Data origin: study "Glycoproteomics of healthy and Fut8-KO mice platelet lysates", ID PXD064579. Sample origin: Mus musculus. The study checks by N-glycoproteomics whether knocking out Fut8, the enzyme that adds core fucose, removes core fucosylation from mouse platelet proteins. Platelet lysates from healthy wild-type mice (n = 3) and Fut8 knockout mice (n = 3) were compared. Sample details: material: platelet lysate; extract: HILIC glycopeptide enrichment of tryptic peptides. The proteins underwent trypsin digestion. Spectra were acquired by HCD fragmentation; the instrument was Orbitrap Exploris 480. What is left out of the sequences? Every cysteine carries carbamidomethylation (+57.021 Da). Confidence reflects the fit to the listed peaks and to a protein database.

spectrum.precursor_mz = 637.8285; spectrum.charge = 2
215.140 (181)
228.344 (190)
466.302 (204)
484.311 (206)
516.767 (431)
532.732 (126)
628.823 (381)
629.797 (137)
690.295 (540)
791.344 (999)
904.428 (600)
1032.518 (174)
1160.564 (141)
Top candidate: ELKLTGGPGCSR, high
Modifications: only the fixed ones; Chemical formula: C52H91N17O18S; Theoretical neutral mass: 1273.6449 Da; Precursor error: -1.9 ppm; Share of listed intensity explained: 86%; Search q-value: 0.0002; Species: Mus musculus; Measured neutral mass: 1273.642 Da; Residues whose order the peaks leave open: E1-L2, G6-R12
Fragment assignments:
y7: 690.295
y8 +T: 791.344
y9 +L: 904.428
y10 +K: 1032.518
y10^2: 516.767
b4: 484.311
b4-H2O: 466.302
a2: 215.140
p-H2O^2: 628.823